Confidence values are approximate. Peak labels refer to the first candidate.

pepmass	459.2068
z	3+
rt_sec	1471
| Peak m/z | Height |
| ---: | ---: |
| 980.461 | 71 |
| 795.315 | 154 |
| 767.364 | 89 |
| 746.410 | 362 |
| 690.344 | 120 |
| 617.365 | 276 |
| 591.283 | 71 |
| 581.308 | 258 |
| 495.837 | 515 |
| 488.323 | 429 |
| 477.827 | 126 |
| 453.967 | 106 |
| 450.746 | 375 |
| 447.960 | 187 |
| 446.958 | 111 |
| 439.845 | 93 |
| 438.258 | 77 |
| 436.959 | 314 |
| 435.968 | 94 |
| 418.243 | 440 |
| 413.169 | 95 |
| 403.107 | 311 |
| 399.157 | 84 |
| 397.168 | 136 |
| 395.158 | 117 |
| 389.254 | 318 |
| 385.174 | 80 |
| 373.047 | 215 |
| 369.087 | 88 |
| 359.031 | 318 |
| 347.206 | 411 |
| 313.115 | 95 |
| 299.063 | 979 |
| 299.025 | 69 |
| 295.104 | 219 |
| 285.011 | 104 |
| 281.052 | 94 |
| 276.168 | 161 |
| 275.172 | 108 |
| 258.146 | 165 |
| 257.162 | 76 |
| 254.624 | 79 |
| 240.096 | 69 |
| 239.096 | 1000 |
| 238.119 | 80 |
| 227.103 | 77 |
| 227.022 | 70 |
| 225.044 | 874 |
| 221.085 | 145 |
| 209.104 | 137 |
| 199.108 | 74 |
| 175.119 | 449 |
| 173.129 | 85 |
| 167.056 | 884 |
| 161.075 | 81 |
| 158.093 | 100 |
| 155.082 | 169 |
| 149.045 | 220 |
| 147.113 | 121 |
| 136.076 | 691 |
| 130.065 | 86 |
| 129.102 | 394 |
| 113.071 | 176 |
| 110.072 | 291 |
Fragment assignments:
| m/z | ion |
|---|---|
| 175.119 | y1 |
| 347.206 | y3 |
| 418.243 | y4 |
| 581.308 | y5 |
| 397.168 | b3 |
| 795.315 | b7 |
| 158.093 | y1-17 |
| 110.072 | imm. H |
| 136.076 | imm. Y |
Best candidate: MAH[Carbamidomethyl]PDGEYATAR - weak; alternatively [Carbamidomethyl]-MAHPDGEYATAR - very weak
Positional isomers that this scan does not fully resolve.

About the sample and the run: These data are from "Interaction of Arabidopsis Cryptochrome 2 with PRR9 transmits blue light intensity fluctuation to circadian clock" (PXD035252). Species of origin: Arabidopsis thaliana. Two-week-old PRR9:PRR9-GFP seedlings, 5 h blue light; GFP-Trap immunoprecipitation, on-bead trypsin digestion; 20 cm EASY-Spray C18 nanoLC, 75 min gradient; Orbitrap Fusion Lumos DDA with HCD; Proteome Discoverer 2.4 with phosphorylation as variable modification. The sample: genotype: PRR9:PRR9-GFP transgenic; material: seedlings; treatment: blue light 40 µmol m-2 s-1; time: 5 h blue light from ZT0 (ZT5); medium: MS medium with 3% sucrose; extract: GFP-Trap immunoprecipitation of PRR9-GFP, on-bead trypsin digest. The enzyme used for digestion was trypsin. Spectra were recorded on Orbitrap Fusion Lumos using HCD fragmentation.